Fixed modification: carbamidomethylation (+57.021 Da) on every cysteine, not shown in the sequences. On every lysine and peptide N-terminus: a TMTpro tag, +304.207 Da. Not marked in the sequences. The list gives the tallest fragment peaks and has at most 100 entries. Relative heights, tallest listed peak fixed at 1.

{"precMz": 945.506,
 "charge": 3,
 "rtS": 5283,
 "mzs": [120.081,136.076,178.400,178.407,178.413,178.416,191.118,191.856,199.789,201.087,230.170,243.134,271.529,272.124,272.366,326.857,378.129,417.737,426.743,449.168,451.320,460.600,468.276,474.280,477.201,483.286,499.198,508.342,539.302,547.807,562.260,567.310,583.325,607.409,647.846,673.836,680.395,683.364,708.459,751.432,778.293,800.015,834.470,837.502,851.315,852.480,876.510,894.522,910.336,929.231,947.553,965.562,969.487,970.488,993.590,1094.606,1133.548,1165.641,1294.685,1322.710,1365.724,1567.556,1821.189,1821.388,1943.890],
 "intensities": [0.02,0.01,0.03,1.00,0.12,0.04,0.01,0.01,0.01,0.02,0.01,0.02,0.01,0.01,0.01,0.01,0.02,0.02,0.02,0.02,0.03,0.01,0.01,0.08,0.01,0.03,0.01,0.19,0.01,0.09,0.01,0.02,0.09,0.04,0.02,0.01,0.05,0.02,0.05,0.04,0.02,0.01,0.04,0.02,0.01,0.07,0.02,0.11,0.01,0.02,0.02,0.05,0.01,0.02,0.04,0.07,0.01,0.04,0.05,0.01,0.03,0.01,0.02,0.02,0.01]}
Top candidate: DFIATLEAEAFDDVVGETVGK
Confidence: 99%
Mods: only the fixed ones
Molecular formula: C115[13C]14H202N24[15N]4O42
Theoretical neutral mass: 2833.4883 Da
Taxon: Homo sapiens
Order not shown by the fragments: D1-F2, D12-V14
Marked peaks:
508.342,y2
894.522,y6
1094.606,b7
852.480,b5
680.395,b3
965.562,b6
708.459,y4
1294.685,b9
993.590,y7
1165.641,b8
834.470,b5-H2O
751.432,b4
607.409,y3
1365.724,b10
451.320,y1
449.168,internal-AFDD
947.553,b6-H2O
378.129,internal-FDD
567.310,b2
837.502,y5
876.510,y6-H2O
120.081,imm F
1322.710,y10
272.124,internal-AEA
477.201,internal-FDDV

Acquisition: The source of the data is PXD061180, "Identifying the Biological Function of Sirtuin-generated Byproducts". Sample origin: Homo sapiens. The study asks whether O-acetyl-ADP-ribose, a byproduct of sirtuin deacetylation, and related metabolites bind proteins. HCT116 cell lysates were treated with water or each metabolite, heated over a temperature gradient, and the soluble proteome was quantified in one TMTpro multiplex using a proteome integral solubility (PISA) assay. The runs are basic reversed-phase fractions of that single multiplex. Recorded for this sample: strain: HCT116; material: cell lysate; extract: soluble fraction after 48-58 °C heat gradient; multiplexed treatments: water control, O-acetyl-ADP-ribose, ADP-ribose, nicotinamide, NAD, AMP (1 mM each). The proteins underwent trypsin digestion. Mass spectrometer Orbitrap Fusion Lumos, fragmentation HCD.